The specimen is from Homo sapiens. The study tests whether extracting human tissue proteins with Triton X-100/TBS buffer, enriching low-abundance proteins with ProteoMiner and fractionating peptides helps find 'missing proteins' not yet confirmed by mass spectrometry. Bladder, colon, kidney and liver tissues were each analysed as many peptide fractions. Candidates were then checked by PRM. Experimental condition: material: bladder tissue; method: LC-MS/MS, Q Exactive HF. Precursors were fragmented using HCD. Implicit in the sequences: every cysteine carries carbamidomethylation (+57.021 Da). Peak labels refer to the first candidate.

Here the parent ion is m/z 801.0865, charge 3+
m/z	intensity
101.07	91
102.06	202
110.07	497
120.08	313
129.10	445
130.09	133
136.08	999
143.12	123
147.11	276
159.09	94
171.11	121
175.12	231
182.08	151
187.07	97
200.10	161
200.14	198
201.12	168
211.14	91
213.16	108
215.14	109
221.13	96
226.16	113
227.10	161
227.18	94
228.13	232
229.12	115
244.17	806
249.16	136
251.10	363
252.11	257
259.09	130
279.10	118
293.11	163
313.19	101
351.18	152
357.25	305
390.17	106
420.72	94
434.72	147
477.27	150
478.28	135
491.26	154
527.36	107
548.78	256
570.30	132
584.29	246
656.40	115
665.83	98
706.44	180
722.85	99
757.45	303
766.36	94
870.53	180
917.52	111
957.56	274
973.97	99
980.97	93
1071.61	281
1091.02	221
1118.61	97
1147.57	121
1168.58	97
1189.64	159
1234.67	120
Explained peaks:
147.11 → y1 +K
244.17 → y2 +P
357.25 → y3 +L
527.36 → y5 +AV
656.40 → y6 +E
757.45 → y7 +T
870.53 → y8 +L
957.56 → y9 +S
1071.61 → y10 +N
1234.67 → y11 +Y
252.11 → b2 +HN
351.18 → b3 +V
434.72 → b7(2+)
491.26 → b8(2+) +L
548.78 → b9(2+) +D
584.29 → b10(2+) +A
665.83 → b11(2+) +Y
722.85 → b12(2+) +N
766.36 → b13(2+) +S
129.10 → y1-18
130.09 → y1-17
226.16 → y2-18
143.12 → int AV-28
171.11 → int AV
187.07 → int DA
201.12 → int SL
211.14 → int LP
213.16 → int VL
215.14 → int LT
227.10 → int PE
229.12 → int LD
293.11 → int EY
390.17 → int PEY
102.06 → E immonium
110.07 → H immonium
136.08 → Y immonium
Ranked matches: {"HNVKPEYLDAYNSLTEAVLPK": "high, 99%"}
Molecular formula: C109H169N27O34
Explained intensity: 66%
From protein: Protein NipSnap homolog 1 (NIPSNAP1, Q9BPW8)
Protein positions: 77-97
Measured neutral mass: 2400.238 Da
Residues the ladder does not order: H1-N2, K4-Y7, A17-V18